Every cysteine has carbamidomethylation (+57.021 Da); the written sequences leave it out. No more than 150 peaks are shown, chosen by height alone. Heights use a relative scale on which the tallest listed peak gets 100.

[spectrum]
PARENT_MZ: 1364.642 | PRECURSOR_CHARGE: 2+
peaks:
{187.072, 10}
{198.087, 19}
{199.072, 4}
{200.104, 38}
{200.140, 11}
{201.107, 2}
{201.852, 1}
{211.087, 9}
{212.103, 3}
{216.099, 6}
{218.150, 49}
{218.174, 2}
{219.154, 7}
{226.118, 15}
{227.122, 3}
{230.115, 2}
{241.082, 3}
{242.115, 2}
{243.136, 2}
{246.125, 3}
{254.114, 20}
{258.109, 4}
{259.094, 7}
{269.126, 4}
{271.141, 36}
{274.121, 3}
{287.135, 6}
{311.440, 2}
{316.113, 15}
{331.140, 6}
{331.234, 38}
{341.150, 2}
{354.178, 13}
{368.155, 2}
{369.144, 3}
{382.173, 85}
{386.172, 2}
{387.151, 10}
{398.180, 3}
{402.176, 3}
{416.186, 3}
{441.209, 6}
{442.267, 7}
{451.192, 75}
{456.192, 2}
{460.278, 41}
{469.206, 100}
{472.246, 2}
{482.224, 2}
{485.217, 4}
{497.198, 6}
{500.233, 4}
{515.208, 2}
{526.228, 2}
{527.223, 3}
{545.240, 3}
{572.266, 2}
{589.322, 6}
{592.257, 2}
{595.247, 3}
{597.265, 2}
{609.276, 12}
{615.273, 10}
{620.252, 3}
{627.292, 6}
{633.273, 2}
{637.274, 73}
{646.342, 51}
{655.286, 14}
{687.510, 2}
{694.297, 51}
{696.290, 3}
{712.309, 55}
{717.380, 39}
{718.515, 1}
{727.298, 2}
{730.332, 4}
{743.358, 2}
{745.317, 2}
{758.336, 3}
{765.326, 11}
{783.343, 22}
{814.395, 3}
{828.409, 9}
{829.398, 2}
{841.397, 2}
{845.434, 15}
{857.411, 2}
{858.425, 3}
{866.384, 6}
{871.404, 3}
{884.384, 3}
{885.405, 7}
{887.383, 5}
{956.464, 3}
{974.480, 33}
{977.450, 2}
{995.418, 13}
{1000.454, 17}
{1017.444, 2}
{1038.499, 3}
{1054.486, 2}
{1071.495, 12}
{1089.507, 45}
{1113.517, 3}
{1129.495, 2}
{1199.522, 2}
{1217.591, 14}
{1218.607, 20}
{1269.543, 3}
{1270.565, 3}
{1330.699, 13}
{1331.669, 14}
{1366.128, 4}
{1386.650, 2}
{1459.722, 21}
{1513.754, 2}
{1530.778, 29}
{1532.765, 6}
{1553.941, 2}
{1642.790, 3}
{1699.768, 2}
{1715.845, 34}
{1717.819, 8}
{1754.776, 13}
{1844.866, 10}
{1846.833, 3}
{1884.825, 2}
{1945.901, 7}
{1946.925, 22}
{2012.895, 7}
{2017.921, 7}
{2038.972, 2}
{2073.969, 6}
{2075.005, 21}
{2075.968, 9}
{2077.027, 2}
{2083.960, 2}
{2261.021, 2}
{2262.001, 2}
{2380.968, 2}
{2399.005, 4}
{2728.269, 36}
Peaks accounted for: 187.072 is int. EG; 198.087 is int. QS-H2O; 200.104 is int. AQ; 200.140 is y2-H2O; 201.107 is int. AQ isotope; 212.103 is int. GAT-H2O; 216.099 is int. QS; 218.150 is y2; 219.154 is y2 isotope; 226.118 is a3; 227.122 is a3 isotope; 230.115 is int. GAT; 241.082 is int. EE-H2O; 243.136 is int. EL; 246.125 is int. SW-CO; 254.114 is b3; 258.109 is int. EQ; 259.094 is int. EE; 269.126 is int. AQS-H2O; 271.141 is int. AAQ; 274.121 is int. SW; 287.135 is int. AQS; 316.113 is int. GEE; 331.140 is int. SWG; 331.234 is y3; 354.178 is a4; 382.173 is b4; 387.151 is int. AGEE; 402.176 is int. QSW; 441.209 is a5; 442.267 is y4-H2O; 451.192 is b5-H2O; 460.278 is y4; 469.206 is b5; 589.322 is y5; 627.292 is a6; 637.274 is b6-H2O; 646.342 is y6; 655.286 is b6; 694.297 is b7-H2O; 712.309 is b7; 717.380 is y7; 765.326 is b8-H2O; 783.343 is b8; 828.409 is y8-NH3; 845.434 is y8; 858.425 is y16++; 866.384 is b9-H2O; 884.384 is b9; 956.464 is y9-H2O; 974.480 is y9; 995.418 is b10-H2O; 1071.495 is y10-H2O; 1089.507 is y10; 1199.522 is b23++; 1217.591 is y11; 1269.543 is b13; 1330.699 is y12; 1459.722 is y13; 1513.754 is y14-NH3; 1530.778 is y14; 1715.845 is y16; 1754.776 is b17; 1844.866 is y17; 1945.901 is y18; 2073.969 is y20; 2728.269 is p
Top hit: [-17.0265]-QAAQSWGATEGQAELKDEQAGEEIAK
Reliability: 0.99
Alternative assignments: none close
Modified residues: cyclisation to pyroglutamate on the N-terminus | Calculated monoisotopic mass: 2727.2624 Da | Matched intensity: 80% | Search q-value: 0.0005 | From protein: Hyaluronan/mRNA-binding protein domain-containing protein (SMACR_05296, A0A8S8ZNC7) | Residues: 126-151 | Organism: Sordaria macrospora | Observed mass: 2727.269 Da | Order not fixed by the main ion series: Q1-A3, G11-Q12, A25-K26

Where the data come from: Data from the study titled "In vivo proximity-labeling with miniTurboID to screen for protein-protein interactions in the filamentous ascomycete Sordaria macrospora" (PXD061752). Sample organism: Sordaria macrospora. Recorded for this sample: material: mycelium, biotin affinity-enriched proteins; medium: Biomalt maize medium. Peptides were generated by digestion with trypsin. MS used: Q Exactive HF. Processing: isotope clusters collapsed and converted to charge 1; other peaks left as measured.